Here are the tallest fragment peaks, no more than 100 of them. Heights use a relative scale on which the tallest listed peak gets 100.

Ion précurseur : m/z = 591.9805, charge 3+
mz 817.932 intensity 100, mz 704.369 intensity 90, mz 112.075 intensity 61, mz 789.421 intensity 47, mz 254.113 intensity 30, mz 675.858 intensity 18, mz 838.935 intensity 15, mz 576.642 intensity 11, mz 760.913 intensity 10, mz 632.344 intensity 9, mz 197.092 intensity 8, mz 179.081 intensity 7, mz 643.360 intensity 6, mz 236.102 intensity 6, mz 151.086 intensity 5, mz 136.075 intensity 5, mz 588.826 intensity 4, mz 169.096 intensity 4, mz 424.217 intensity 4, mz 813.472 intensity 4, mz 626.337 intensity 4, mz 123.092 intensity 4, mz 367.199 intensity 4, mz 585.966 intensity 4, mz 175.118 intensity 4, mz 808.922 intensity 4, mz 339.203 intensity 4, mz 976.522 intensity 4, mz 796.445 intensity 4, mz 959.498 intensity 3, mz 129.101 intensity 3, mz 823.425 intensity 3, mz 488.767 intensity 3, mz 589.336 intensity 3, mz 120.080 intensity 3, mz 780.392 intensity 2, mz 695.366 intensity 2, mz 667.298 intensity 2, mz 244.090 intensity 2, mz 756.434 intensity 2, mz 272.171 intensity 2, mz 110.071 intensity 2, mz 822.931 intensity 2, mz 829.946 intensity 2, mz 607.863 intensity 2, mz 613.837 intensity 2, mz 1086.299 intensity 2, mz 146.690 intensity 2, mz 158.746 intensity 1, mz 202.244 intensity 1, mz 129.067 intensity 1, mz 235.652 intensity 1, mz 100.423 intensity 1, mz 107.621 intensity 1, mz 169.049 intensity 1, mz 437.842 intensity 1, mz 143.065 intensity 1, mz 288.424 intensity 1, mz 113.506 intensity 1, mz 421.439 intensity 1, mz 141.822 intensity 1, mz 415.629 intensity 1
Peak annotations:
* 175.118 = y1 +R
* 272.171 = y2 +P
* 643.360 = y6
* 813.472 = y8 +GL
* 976.522 = y9 +Y
* 488.767 = y9++
* 588.826 = y11++ +SL
* 632.344 = y12++ +S
* 675.858 = y13++ +S
* 704.369 = y14++ +G
* 760.913 = y15++ +L
* 789.421 = y16++ +G
* 817.932 = y17++ +G
* 197.092 = b2 +(+42.01)-PG
* 254.113 = b3 +G
* 367.199 = b4 +L
* 424.217 = b5 +G
* 626.337 = y6-NH3
* 796.445 = y8-NH3
* 959.498 = y9-NH3
* 695.366 = y14-H2O++
* 808.922 = y17-H2O++
* 179.081 = b2-H2O
* 236.102 = b3-H2O
* 667.298 = b8-H2O
* 780.392 = b9-H2O
* 112.075 = a1
* 169.096 = a2
* 339.203 = a4
* 129.067 = internal GA
* 136.075 = imm(Y)
Peptide matches:
1. (+42.01)-PGGLGSSSLYGLGASRPR (prob. 99%)
Calculated mass: 1772.9169 Da
Protein: Keratin, type II cytoskeletal 7 (KRT7, P08729)
Neutral mass: 1772.920 Da
Order not fixed by the main ion series: S8-L9, G11-L12, G13-R16

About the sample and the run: The sample was obtained from Homo sapiens. Proteolysis: trypsin. The technique used to fragment the peptides was HCD.